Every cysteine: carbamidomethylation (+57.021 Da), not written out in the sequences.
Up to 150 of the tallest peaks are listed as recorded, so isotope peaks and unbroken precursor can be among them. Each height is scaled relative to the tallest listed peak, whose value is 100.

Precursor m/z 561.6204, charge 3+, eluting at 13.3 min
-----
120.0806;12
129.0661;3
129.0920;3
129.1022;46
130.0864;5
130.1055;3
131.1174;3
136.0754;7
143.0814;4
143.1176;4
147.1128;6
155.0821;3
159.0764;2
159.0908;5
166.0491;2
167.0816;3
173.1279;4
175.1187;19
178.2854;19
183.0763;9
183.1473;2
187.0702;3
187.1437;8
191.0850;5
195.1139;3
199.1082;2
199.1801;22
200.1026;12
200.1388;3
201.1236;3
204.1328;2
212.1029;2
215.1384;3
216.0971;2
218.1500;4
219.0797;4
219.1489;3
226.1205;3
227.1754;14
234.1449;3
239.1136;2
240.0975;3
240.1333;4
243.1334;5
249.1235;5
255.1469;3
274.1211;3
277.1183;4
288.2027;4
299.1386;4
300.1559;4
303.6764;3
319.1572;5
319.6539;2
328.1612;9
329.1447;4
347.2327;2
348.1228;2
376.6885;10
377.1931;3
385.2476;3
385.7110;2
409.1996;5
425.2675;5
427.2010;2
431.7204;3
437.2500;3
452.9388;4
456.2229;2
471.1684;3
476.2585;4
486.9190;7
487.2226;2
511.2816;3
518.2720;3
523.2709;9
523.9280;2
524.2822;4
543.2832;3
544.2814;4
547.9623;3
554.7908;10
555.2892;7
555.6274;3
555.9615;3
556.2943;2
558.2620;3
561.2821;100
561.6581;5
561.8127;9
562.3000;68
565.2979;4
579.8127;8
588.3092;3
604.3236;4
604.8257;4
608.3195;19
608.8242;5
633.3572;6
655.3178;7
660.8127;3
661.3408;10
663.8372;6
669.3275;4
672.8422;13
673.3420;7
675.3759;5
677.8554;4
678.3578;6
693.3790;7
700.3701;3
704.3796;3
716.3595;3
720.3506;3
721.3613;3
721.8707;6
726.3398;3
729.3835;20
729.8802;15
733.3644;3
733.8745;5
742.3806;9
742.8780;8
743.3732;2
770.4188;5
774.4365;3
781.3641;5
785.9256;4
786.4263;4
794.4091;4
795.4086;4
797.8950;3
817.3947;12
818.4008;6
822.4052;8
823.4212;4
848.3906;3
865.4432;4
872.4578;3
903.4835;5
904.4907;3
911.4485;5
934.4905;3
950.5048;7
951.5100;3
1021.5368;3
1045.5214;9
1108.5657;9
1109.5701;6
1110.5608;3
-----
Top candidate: AQEFVSAKEQQYVR, 0.99
Modifications: none
Chemical formula: C74H115N21O24
Theoretical neutral mass: 1681.8424 Da
Precursor error: -1.8 ppm
Bonds covered: 11 of 13
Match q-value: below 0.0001
Species: Mus musculus
Neutral mass: 1681.839 Da
Stretches of unproven order: A1-Q2, Y12-V13
Marked peaks: 175.1187 y1, 437.2500 y3, 565.2979 y4, 693.3790 y5, 822.4052 y6, 950.5048 y7, 1021.5368 y8, 511.2816 y8++, 1108.5657 y9, 554.7908 y9++, 604.3236 y10++, 677.8554 y11++, 742.3806 y12++, 200.1026 b2, 329.1447 b3, 733.8745 y12-NH3++, 797.8950 y13-NH3++, 183.0763 b2-NH3, 558.2620 b5-NH3, 120.0806 imm. F, 136.0754 imm. Y, 555.2892 y9++ isotope, 604.8257 y10++ isotope, 678.3578 y11++ isotope, 742.8780 y12++ isotope, 743.3732 y12++ 2nd isotope, 951.5100 y7 isotope, 1109.5701 y9 isotope

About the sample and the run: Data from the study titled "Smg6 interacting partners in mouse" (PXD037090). Species sampled: Mus musculus. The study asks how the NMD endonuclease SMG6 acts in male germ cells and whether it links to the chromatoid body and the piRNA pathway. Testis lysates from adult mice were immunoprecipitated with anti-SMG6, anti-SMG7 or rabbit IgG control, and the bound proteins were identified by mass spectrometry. Experimental condition: material: chromatoid body from testis; genotype: control (Smg6 floxed, Ngn3-Cre negative); extract: DDX4 immunoprecipitation (chromatoid body isolation). Protein digestion was performed with trypsin. MS2 spectra: HCD, acquired on LTQ Orbitrap Elite.